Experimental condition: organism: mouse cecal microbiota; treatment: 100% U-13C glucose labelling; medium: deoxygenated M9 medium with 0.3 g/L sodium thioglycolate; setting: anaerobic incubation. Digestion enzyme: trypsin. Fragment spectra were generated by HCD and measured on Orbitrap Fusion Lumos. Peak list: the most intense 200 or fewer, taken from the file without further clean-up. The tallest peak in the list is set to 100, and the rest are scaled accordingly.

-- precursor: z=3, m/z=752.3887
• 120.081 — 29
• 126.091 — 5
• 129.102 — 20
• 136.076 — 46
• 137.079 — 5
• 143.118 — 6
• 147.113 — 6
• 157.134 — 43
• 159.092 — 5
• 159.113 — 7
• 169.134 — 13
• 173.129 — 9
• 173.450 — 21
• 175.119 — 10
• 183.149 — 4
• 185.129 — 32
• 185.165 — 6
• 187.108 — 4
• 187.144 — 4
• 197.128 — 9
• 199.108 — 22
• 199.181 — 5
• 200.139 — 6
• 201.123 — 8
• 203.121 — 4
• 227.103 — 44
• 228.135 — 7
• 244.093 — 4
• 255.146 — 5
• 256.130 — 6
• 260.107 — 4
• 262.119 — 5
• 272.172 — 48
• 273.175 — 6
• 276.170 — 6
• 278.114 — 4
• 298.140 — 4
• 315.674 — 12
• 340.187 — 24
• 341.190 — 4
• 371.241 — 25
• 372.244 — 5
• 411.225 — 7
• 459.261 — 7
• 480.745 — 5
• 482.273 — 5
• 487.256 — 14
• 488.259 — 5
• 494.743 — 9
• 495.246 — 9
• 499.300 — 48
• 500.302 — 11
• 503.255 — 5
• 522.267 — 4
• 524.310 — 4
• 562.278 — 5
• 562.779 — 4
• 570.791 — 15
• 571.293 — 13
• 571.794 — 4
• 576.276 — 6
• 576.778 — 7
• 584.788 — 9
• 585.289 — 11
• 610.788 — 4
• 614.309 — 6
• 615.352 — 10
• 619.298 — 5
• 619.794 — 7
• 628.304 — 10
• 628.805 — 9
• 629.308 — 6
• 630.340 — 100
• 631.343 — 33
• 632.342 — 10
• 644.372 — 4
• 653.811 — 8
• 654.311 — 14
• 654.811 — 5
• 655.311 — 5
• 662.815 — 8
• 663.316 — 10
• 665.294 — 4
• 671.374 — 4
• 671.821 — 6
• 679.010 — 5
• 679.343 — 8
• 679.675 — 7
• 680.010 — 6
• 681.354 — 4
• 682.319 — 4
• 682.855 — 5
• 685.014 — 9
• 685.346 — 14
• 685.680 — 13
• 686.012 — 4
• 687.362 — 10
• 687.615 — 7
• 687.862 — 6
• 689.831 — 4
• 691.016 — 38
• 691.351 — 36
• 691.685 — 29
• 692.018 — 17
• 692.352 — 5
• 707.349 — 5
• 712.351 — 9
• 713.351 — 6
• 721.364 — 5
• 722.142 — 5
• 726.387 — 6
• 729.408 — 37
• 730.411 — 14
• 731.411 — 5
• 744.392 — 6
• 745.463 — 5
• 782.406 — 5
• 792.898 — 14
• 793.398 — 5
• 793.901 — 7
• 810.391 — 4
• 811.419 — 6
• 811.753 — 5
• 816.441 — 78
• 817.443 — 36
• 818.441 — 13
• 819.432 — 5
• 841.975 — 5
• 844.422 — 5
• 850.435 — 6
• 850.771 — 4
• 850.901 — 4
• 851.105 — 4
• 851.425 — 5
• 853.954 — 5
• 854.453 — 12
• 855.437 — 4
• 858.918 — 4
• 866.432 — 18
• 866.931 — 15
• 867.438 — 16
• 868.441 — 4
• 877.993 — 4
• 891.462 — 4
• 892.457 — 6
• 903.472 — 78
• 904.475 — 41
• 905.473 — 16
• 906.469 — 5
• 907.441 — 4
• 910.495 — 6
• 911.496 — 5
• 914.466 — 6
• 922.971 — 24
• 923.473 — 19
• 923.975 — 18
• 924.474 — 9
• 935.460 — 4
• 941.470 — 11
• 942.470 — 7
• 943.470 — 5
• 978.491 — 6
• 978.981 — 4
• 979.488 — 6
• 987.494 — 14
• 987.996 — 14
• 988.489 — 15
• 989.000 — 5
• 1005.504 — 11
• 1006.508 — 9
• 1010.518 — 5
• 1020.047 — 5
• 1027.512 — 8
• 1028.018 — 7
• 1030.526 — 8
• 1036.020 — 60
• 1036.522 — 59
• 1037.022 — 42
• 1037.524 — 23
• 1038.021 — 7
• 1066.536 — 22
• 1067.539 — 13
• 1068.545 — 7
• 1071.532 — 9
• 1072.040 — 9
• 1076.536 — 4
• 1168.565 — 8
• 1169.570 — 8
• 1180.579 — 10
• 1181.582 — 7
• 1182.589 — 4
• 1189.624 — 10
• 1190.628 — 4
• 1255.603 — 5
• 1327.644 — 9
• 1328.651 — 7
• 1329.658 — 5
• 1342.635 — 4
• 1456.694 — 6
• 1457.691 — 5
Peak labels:
175.119: y1 +R
272.172: y2 +P
371.241: y3 +V
499.300: y4 +Q
630.340: y5 +M
315.674: y5^2+
729.408: y6 +V
816.441: y7 +S
903.472: y8 +S
1066.536: y9 +Y
1180.579: y10 +N
1327.644: y11 +F
1456.694: y12 +E
792.898: y13^2+ +K
866.432: y14^2+ +F
922.971: y15^2+ +L
987.494: y16^2+ +E
1036.020: y17^2+ +P
691.016: y17^3+
1071.532: y18^2+ +A
185.129: b2 +IA
411.225: b4 +PE
524.310: b5 +L
671.374: b6 +F
1189.624: b10
255.146: y2-NH3
482.273: y4-NH3
914.466: y15-NH3^2+
978.491: y16-H2O^2+
1027.512: y17-NH3^2+
157.134: a2
159.113: int. SV-CO
169.134: int. VP-CO
187.108: int. SV
197.128: int. VP
199.108: int. PE-CO
200.139: int. QV-CO
227.103: int. PE
228.135: int. QV
260.107: int. MQ
262.119: int. FN
276.170: int. FK
278.114: int. NY
298.140: int. APE
340.187: int. PEL
487.256: int. PELF
615.352: int. PELFK
744.392: int. PELFKE
120.081: imm F
136.076: imm Y
137.079: imm Y isotope
273.175: y2 isotope
341.190: int. PEL isotope
372.244: y3 isotope
488.259: int. PELF isotope
500.302: y4 isotope
631.343: y5 isotope
632.342: y5 2nd isotope
691.351: y17^3+ isotope
691.685: y17^3+ 2nd isotope
692.018: y17^3+ 3rd isotope
730.411: y6 isotope
731.411: y6 2nd isotope
793.398: y13^2+ isotope
793.901: y13^2+ 2nd isotope
817.443: y7 isotope
818.441: y7 2nd isotope
866.931: y14^2+ isotope
867.438: y14^2+ 2nd isotope
904.475: y8 isotope
905.473: y8 2nd isotope
906.469: y8 3rd isotope
923.473: y15^2+ isotope
923.975: y15^2+ 2nd isotope
924.474: y15^2+ 3rd isotope
987.996: y16^2+ isotope
988.489: y16^2+ 2nd isotope
1028.018: y17-NH3^2+ isotope
1036.522: y17^2+ isotope
1037.022: y17^2+ 2nd isotope
1037.524: y17^2+ 3rd isotope
1067.539: y9 isotope
1068.545: y9 2nd isotope
1072.040: y18^2+ isotope
1181.582: y10 isotope
1182.589: y10 2nd isotope
1190.628: b10 isotope
1328.651: y11 isotope
1329.658: y11 2nd isotope
1457.691: y12 isotope
Putative peptide: IAPELFKEFNYSSVMQVPR (99%)
Modified residues: none
Precursor error: -0.6 ppm
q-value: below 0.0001
Precursor neutral mass: 2254.144 Da